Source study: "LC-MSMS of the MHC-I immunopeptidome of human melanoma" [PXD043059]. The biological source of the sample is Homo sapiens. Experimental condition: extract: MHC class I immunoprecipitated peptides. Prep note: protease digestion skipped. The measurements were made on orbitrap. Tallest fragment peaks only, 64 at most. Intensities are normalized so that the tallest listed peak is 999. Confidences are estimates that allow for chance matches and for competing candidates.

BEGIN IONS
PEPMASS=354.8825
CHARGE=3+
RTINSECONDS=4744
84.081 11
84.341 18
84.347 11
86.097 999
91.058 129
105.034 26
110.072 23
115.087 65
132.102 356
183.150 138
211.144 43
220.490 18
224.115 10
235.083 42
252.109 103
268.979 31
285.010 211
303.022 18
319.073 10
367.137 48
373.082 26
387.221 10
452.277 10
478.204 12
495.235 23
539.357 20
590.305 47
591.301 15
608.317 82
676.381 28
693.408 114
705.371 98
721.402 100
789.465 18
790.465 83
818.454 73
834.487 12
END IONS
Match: NHDKLIPLL
How sure: confident, 99%
Modified residues: none | Precursor error: +2.2 ppm | Bond coverage: 7 of 8 | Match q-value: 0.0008
Assigned peaks:
84.081,immonium K-NH3
86.097,immonium L/I
110.072,immonium H
132.102,y1
183.150,int. IP-CO
211.144,int. IP
224.115,a2
235.083,b2-NH3
252.109,b2
367.137,b3
478.204,b4-NH3
495.235,b4
590.305,b5-H2O
608.317,b5
693.408,a6
721.402,b6
818.454,b7